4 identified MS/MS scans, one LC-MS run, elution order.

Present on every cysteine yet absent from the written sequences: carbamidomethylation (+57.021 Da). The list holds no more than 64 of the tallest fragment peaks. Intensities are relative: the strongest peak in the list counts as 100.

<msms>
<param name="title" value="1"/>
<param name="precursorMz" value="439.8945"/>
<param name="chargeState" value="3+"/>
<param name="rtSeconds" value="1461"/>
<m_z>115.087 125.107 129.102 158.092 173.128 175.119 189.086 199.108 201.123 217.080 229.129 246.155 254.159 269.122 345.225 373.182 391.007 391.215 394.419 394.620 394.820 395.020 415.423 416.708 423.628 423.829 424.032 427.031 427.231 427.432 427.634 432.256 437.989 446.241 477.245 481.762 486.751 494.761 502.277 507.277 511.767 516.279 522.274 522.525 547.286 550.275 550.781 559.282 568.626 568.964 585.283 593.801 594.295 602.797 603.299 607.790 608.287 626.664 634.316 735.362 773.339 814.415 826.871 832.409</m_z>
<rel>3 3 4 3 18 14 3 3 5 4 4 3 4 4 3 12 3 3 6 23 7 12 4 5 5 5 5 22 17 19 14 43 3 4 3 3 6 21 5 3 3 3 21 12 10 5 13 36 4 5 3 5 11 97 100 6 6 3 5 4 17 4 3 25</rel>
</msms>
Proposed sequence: LSERPTSDSVAR - 99%
Peaks accounted for:
y11++ isotope 603.299
y11++ 602.797
y4 432.256
y10++ 559.282
y8 832.409
y9++ 494.761
a2 173.128
y1 175.119
internal SER 373.182
y5 547.286
b2 201.123
y10-H2O++ 550.275
y8++ 416.708
y6 634.316
y7 735.362
internal SE 217.080
y2-NH3 229.129
internal RP 254.159
y2 246.155
y1-NH3 158.092
internal TS 189.086
internal PT 199.108
y3 345.225

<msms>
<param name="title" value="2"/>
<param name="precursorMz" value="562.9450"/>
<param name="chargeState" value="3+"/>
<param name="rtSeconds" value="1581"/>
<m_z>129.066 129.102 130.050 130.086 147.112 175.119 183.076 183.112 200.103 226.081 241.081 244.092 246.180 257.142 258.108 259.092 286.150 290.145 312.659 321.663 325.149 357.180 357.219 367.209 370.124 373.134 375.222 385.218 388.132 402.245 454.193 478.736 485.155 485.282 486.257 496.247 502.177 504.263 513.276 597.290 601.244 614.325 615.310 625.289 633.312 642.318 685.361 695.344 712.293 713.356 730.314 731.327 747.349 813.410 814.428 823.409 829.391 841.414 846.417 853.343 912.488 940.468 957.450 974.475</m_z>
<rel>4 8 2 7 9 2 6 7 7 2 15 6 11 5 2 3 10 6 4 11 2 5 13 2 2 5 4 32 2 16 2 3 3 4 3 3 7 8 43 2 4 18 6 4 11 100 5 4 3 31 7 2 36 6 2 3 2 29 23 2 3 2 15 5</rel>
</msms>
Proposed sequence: REVQEAQVNEEEVK - 99%
Peaks accounted for:
b5 642.318
b4 513.276
y6 747.349
b3 385.218
b6 713.356
b7 841.414
y7 846.417
a5 614.325
internal EE-H2O 241.081
y8-NH3 957.450
a3 357.219
y5 633.312
y2 246.180
b5++ 321.663
b2 286.150
y1 147.112
y4 504.263
y1-H2O 129.102
internal NEEE 502.177
internal AQ 200.103
y1-NH3 130.086
internal NE 244.092
b4++ 257.142
b6++ 357.180
y8 974.475
a6 685.361
internal NEE 373.134
a4 485.282
b5-NH3 625.289
b5-H2O++ 312.659
y3 375.222
b6-H2O 695.344
y4-H2O 486.257
y8-H2O++ 478.736
b4-NH3 496.247
b7-H2O 823.409
internal EE 259.092
y7-NH3 829.391
internal QE 258.108
internal NE-H2O 226.081
b3-H2O 367.209
internal EEE-H2O 370.124
internal EEE 388.132

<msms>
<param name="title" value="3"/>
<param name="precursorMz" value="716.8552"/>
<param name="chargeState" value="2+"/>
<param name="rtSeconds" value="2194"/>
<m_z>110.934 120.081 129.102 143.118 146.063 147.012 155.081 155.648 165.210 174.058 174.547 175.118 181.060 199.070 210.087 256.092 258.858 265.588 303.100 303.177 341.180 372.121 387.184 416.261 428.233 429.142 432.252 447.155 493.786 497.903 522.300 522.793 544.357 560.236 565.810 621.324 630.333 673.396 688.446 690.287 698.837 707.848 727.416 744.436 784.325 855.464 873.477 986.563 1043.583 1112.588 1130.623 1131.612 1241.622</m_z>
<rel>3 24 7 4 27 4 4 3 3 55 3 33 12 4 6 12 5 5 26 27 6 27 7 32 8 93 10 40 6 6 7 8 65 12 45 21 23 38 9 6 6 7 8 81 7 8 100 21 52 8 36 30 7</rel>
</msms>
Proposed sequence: (+42.01)-MESGLEAEKLQR - 99%
Peaks accounted for:
y7 873.477
b4-H2O 429.142
y6 744.436
y4 544.357
b1 174.058
y9 1043.583
y10++ 565.810
b4 447.155
y5 673.396
y10 1130.623
y1 175.118
y3 416.261
a1 146.063
b3-H2O 372.121
y2 303.177
b2 303.100
y11++ 630.333
y8 986.563
y11-H2O++ 621.324
b5 560.236
y7-H2O 855.464
y6-NH3 727.416
y7-H2O++ 428.233
y9++ 522.300
precursor-H2O++ 707.848
internal ESGL 387.184
y8++ 493.786

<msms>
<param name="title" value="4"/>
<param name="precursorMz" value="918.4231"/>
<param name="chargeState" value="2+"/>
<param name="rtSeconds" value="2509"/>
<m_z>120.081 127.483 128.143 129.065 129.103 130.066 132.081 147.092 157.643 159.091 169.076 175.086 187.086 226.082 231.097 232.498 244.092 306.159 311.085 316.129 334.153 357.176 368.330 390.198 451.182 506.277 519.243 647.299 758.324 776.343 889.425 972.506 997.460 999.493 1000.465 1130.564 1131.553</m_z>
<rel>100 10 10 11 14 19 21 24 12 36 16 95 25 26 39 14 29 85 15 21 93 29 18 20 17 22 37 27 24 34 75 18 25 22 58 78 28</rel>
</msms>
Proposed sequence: FWENELQIEQENEK - 99%
Peaks accounted for:
immonium F 120.081
b2 334.153
a2 306.159
y9 1130.564
y7 889.425
y8-NH3 1000.465
y4 519.243
immonium W 159.091
y6 776.343
internal EN 244.092
internal NEL 357.176
y5 647.299
internal EN-H2O 226.082
y6-H2O 758.324
internal WE 316.129
y3 390.198
y1-H2O 129.103

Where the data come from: Sampled organism(s): Homo sapiens. Fragmentation was done with HCD.